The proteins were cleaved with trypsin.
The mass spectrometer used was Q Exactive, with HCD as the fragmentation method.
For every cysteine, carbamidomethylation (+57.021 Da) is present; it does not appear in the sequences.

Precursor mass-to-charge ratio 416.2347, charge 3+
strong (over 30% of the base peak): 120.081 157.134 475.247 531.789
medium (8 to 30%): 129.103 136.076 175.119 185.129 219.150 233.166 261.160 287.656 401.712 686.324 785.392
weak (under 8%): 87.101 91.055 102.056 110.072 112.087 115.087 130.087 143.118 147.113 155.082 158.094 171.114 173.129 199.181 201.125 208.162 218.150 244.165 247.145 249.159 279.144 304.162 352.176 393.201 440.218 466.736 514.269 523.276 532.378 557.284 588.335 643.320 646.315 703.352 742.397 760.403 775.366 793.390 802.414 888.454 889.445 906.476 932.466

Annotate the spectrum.
175.12	y1 +R
304.16	y2 +E
287.66	y4++ +NR
703.35	y5 +E
352.18	y5++
802.41	y6 +V
401.71	y6++
475.25	y7++ +F
531.79	y8++ +L
588.34	y9++ +L
185.13	b2 +AL
158.09	y1-NH3
557.28	y4-NH3
279.14	y4-NH3++
686.32	y5-NH3
785.39	y6-NH3
393.20	y6-NH3++
932.47	y7-NH3
466.74	y7-NH3++
523.28	y8-NH3++
157.13	a2
219.15	int FV-CO
233.17	int LF-CO
247.15	int FV
261.16	int LF
102.06	Imm-E
112.09	Imm-R-NH3
120.08	Imm-F

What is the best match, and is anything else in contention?
ALLFVENRER
Certainty: 0.99

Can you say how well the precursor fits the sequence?
m/z (calc) = 416.2349; error = -0.6 ppm.

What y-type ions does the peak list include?
y1, y2, y4, y5, y6, y7, y8 and y9.

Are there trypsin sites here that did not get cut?
1, C-terminal to R8.